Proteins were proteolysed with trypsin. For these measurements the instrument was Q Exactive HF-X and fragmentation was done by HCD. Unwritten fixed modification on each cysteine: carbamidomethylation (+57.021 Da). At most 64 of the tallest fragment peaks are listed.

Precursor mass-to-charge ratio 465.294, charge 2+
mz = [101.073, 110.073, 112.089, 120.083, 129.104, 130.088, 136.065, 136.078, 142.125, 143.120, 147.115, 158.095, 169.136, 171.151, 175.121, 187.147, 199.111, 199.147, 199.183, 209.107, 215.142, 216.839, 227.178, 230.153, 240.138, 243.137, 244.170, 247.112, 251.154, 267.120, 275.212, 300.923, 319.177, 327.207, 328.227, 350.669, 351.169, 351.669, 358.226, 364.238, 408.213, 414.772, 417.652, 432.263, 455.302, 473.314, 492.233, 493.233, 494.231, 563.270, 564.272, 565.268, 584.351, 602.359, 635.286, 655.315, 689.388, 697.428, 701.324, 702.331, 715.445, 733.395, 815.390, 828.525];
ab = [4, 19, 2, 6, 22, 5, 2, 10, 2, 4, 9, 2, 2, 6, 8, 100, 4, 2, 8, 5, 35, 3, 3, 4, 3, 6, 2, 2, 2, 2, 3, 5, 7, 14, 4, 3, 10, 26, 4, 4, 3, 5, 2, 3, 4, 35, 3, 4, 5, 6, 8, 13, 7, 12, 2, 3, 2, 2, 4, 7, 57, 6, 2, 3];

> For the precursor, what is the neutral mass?
Take the m/z, subtract 1.00728, multiply what remains by 2, and you get 928.573 Da.

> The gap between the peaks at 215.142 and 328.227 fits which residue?
The distance between the peaks is 113.085, which fits the residue mass of leucine or isoleucine (L/I), 113.084.

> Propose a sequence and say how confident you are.
TLLEPTKK (99%)

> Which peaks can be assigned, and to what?
147.12 (y1), 275.21 (y2), 473.31 (y4), 602.36 (y5), 715.45 (y6), 358.23 (y6(2+)), 828.53 (y7), 414.77 (y7(2+)), 215.14 (b2), 328.23 (b3), 129.10 (y1-H2O), 130.09 (y1-NH3), 455.30 (y4-H2O), 584.35 (y5-H2O), 697.43 (y6-H2O), 187.15 (a2), 199.11 (int(PT)), 199.18 (int(LL-CO)), 227.18 (int(LL)), 230.15 (int(TK)), 243.14 (int(LE)), 327.21 (int(PTK))

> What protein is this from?
Large ribosomal subunit protein uL2 (rplB, A0AAW9JSH4, Carnobacterium maltaromaticum), residues 32 to 39.

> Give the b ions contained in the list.
b2 and b3.